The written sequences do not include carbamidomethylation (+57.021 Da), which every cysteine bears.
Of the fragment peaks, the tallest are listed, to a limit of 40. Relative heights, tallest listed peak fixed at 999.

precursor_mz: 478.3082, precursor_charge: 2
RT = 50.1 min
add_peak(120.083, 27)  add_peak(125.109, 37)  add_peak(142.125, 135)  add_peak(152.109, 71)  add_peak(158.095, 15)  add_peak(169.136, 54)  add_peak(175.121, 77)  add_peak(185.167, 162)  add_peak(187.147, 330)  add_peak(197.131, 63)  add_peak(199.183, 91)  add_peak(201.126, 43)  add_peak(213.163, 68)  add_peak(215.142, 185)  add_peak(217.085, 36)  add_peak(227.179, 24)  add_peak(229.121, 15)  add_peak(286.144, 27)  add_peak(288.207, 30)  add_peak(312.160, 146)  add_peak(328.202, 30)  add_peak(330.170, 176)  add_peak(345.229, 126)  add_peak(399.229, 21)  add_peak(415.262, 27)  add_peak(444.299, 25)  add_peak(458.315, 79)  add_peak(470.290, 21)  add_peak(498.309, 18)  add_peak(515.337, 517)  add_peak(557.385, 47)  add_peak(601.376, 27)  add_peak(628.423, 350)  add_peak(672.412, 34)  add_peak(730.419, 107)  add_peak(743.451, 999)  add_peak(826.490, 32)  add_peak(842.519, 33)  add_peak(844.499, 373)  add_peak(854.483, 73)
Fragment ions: 158.095 y(1)-NH3; 175.121 y(1); 185.167 a(2); 213.163 b(2); 286.144 VAD internal; 328.202 y(3)-NH3; 345.229 y(3); 399.229 b(4); 444.299 y(4); 557.385 y(5); 672.412 y(6); 743.451 y(7); 842.519 y(8)
Ranking:
  IVADLVLGR | very strong, 98%
Calculated monoisotopic mass: 954.5862 Da; Intensity explained: 35%; Cleavages seen: 7 of 8; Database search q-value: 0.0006; Neutral mass: 954.602 Da; Order not fixed by the main ion series: L7-G8
Likely interfering peptide: LTDLGLGLR (2+), giving 215.142 b(2); 288.207 y(2); 330.170 b(3); 458.315 y(4); 515.337 y(5); 628.423 y(6); 844.499 y(8)

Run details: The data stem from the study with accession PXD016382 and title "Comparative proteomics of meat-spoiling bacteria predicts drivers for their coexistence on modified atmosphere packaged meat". Sample conditions: material: bacterial cells; medium: meat simulation medium; time: exponential growth phase. Cleaved with trypsin. Fragmentation: HCD; instrument: Q Exactive HF-X.